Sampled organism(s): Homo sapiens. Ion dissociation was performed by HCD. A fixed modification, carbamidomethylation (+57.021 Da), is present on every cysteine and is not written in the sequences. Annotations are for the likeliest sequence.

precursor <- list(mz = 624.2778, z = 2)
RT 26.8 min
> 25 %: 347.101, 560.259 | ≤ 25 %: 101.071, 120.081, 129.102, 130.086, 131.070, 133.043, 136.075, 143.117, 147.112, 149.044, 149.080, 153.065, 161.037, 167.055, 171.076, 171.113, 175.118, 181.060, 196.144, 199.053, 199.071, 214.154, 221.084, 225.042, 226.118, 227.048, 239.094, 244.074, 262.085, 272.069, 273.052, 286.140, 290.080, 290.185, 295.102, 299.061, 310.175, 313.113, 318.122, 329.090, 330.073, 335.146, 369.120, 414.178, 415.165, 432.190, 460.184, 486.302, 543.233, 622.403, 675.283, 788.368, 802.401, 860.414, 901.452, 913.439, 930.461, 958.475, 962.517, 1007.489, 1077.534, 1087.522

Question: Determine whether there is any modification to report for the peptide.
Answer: None.

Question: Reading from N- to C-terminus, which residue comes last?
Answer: Arginine, i.e. R.

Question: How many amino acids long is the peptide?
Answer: The peptide is 10 residues long.

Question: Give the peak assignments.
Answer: y1 = 175.118 | y2 = 335.146 | y4 = 560.259 | y5 = 675.283 | y6 = 788.368 | y7 = 901.452 | y8 = 958.475 | y9 = 1087.522 | b2 = 290.080 | b3 = 347.101 | b4 = 460.184 | y2-NH3 = 318.122 | y4-NH3 = 543.233 | b2-H2O = 272.069 | b3-H2O = 329.090 | a1 = 133.043 | a2 = 262.085 | a4 = 432.190 | int(GL-CO) = 143.117 | int(GL) = 171.113 | int(PQ) = 226.118 | Imm-Q = 101.071

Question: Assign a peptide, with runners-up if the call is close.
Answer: CEGLLDPQCR [99%]